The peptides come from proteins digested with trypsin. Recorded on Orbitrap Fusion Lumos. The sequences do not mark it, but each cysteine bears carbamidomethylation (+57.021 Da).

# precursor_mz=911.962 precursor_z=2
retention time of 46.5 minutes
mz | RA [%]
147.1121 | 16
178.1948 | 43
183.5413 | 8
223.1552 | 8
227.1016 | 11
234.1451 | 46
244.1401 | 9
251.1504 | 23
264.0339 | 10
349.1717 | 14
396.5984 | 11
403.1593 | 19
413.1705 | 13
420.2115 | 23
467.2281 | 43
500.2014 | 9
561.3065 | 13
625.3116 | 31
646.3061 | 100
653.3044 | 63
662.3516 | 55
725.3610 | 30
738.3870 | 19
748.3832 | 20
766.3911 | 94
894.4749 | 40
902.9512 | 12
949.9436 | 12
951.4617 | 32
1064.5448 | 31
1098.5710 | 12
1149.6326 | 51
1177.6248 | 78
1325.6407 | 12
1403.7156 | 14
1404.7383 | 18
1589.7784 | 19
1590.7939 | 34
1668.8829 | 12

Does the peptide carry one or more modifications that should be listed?
No reportable modification.

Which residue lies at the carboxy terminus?
Lysine [K].

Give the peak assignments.
y1 = 147.1121; y2 = 234.1451; y3 = 349.1717; y4 = 420.2115; y6 = 646.3061; y10 = 1098.5710; b2 = 244.1401; b7 = 725.3610; b9 = 951.4617; b10 = 1064.5448; b11 = 1177.6248; b13 = 1403.7156; b15 = 1589.7784; b9-H2O^2 = 467.2281; a11 = 1149.6326; parent-H2O^2 = 902.9512; internal PE = 227.1016; internal PEAD = 413.1705; internal PEADS = 500.2014; b15 isotope = 1590.7939

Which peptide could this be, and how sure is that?
SRPASPEPELLPEADSK 0.99

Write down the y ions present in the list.
y1, y2, y3, y4, y6 and y10.

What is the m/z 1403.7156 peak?
m/z 1403.7156, ion b13, the first 13 residues (SRPASPEPELLPE), charge 1+.